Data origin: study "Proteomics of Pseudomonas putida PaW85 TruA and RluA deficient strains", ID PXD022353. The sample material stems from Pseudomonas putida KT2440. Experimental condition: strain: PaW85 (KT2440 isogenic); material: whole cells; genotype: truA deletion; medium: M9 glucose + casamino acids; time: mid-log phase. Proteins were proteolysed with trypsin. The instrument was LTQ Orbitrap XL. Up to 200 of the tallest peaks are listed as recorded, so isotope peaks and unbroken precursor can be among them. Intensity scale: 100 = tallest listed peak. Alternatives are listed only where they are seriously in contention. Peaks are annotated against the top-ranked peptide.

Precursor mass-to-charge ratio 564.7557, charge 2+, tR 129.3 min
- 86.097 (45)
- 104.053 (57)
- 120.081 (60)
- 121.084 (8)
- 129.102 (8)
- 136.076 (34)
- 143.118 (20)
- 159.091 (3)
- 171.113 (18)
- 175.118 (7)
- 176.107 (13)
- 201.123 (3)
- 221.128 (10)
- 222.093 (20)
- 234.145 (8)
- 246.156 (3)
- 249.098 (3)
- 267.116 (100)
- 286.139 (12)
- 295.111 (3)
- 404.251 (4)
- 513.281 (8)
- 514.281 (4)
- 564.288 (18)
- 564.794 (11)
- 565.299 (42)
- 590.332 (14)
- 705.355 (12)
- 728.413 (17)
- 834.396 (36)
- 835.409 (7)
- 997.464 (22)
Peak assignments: immonium L/I 86.097 | immonium M 104.053 | y1-H2O 129.102 | immonium Y 136.076 | int. GL-CO 143.118 | immonium W 159.091 | int. GL 171.113 | int. LS 201.123 | y2 234.145 | a2 267.116 | b2 295.111 | y4 404.251 | y5 590.332 | y6 705.355 | y7 834.396 | y8 997.464
Best hit: MYEDWGLSK
Match confidence: firm
Runners-up: none in contention
PTMs: none
Elemental formula: C51H73N11O16S
Monoisotopic mass: 1127.4957 Da
Backbone bonds with an ion: 6 of 8
Protein match: Bacterioferritin (bfr-I, Q88QK8)
Observed mass: 1127.497 Da
Residues whose order the peaks leave open: G6-L7, S8-K9